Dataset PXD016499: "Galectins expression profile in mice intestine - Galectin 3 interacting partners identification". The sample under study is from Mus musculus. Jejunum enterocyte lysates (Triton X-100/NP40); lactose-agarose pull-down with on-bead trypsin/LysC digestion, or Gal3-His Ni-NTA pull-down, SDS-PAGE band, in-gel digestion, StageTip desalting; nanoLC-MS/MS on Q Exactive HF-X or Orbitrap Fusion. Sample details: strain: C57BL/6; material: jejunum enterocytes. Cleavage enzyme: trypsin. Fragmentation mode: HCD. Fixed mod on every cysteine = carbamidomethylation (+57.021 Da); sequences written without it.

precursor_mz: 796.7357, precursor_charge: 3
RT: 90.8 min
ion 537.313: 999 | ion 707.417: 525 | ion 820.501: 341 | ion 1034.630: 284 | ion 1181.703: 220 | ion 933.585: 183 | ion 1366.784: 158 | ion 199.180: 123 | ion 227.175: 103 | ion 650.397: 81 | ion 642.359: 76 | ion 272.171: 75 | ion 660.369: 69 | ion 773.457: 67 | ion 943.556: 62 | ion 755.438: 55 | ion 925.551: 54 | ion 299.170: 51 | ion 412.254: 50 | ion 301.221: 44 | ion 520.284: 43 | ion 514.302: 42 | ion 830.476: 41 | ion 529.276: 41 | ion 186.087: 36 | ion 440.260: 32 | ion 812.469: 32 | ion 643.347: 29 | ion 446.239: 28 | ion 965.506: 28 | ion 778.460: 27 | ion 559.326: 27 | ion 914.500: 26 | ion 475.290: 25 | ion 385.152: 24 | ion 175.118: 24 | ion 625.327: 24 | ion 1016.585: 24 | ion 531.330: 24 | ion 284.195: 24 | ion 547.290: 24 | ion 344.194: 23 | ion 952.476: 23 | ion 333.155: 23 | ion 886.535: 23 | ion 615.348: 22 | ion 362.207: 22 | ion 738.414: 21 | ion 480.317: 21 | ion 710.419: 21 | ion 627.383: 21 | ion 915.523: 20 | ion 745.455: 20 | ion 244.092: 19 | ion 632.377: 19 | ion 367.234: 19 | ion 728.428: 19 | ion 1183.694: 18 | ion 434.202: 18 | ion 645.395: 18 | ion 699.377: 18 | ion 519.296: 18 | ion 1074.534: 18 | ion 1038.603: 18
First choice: SSPSGLLTSSFRQHQESLAAER
Est. probability: 15%
Lower-ranked matches: NEAGLTGYIPSNILEPLPAGAPR and a potassium ion in place of a proton (+37.956 Da), position not fixed by the fragments, 10%
The evidence is split between these peptides.
Fragment assignments for the first candidate:
* 175.118 = y1
* 446.239 = y4
* 559.326 = y5